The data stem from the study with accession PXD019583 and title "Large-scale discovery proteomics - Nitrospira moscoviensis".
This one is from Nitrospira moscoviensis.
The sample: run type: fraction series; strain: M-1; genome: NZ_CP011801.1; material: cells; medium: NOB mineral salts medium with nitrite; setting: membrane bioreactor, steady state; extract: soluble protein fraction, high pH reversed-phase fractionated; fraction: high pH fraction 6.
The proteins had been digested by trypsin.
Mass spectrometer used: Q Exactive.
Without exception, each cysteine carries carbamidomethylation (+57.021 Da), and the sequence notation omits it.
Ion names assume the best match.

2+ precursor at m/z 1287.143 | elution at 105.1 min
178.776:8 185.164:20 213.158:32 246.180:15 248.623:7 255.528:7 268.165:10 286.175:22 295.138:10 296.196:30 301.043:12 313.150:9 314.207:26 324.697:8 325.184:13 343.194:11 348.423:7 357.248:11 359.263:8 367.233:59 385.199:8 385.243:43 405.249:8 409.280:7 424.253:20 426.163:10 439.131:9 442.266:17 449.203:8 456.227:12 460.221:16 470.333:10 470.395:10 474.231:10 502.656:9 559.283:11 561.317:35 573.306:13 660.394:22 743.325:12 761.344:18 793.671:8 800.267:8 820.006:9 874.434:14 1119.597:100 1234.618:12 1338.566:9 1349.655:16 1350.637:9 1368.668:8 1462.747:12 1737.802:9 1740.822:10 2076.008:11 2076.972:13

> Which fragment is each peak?
1119.597 y10
367.233 b4-H2O
385.243 b4
561.317 y5
213.158 b2
296.196 b3-H2O
314.207 b3
660.394 y6
286.175 ITA internal
185.164 a2
1349.655 y12
246.180 y2
1234.618 y11
1462.747 y13
559.283 PNTFV internal
357.248 a4
343.194 TAIG internal
268.165 ITA-H2O internal
426.163 FYD internal
295.138 PNT-H2O internal
1740.822 y15
313.150 PNT internal
449.203 FVSD internal
359.263 y3

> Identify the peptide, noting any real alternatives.
1. VITAIGMFYDLDDPNTFVSDIVK - very strong